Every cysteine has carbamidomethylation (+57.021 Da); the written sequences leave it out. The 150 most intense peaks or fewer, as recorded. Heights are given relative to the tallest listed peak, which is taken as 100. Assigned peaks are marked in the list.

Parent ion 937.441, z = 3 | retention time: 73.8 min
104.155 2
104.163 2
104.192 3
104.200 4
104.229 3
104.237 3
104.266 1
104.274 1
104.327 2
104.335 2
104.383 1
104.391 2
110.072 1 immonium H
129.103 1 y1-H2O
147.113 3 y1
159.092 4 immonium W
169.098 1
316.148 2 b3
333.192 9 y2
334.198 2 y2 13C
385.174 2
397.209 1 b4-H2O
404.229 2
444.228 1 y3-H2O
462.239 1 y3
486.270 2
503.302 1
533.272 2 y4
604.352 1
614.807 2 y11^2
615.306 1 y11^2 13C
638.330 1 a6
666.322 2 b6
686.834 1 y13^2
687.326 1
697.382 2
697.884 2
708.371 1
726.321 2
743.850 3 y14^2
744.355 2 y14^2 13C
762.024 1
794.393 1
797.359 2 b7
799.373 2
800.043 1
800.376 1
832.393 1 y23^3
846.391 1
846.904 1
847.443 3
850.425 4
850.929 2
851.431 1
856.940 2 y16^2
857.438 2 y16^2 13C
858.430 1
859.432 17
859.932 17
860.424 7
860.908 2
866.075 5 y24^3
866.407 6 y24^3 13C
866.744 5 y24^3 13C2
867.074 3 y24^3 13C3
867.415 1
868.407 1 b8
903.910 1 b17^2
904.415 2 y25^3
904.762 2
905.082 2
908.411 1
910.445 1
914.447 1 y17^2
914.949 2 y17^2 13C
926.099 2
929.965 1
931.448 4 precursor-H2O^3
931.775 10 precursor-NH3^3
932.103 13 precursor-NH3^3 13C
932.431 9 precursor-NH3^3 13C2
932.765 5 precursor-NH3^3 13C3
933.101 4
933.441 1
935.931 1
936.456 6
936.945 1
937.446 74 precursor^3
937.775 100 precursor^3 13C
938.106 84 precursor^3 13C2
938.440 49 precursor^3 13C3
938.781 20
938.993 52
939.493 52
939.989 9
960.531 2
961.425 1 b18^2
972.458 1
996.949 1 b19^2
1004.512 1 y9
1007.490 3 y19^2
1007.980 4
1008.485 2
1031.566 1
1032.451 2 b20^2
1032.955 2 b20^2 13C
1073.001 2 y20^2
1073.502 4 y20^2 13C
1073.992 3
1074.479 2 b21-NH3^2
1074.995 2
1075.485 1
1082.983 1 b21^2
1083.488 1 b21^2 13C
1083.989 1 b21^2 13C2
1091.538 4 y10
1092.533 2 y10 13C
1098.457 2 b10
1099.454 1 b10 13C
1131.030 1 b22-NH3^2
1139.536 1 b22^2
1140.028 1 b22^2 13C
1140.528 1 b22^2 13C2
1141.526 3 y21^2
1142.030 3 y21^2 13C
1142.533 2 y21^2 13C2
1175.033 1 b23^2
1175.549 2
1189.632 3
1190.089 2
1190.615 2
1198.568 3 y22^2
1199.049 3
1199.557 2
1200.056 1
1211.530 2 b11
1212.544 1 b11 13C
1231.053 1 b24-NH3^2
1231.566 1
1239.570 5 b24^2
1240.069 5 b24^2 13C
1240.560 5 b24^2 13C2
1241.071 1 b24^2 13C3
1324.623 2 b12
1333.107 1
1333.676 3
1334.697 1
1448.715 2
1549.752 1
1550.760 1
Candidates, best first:
- VDTVNHMADDLINSGHSDAATIAEWK 99%
Elemental formula: C119H184N34O43S; Calculated monoisotopic mass: 2809.2977 Da; Intensity explained: 62%; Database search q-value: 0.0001; From protein: Spectrin beta chain (Sptbn1, A6JQC5); Protein's organism: Rattus norvegicus; Measured neutral mass: 2809.301 Da; Residues the ladder does not order: S14-G15

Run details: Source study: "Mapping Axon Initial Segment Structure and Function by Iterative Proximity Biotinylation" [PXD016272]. Biological source: Rattus norvegicus. The study maps the proteome of the neuronal axon initial segment by proximity biotinylation in cultured rat hippocampal neurons. BirA* was fused to NF186, Ndel1 or Trim46 to target membrane, cytosolic and microtubule compartments, with a non-targeted mutant (NF186 lacking FIGQY) or a reversed fusion orientation as comparison. Biotinylated proteins were captured on streptavidin and quantified by spectral counts. Sample conditions: strain: Sprague-Dawley; material: primary hippocampal neurons; extract: streptavidin pull-down of biotinylated proteins. Protease for the digest: trypsin. The technique used to fragment the peptides was HCD.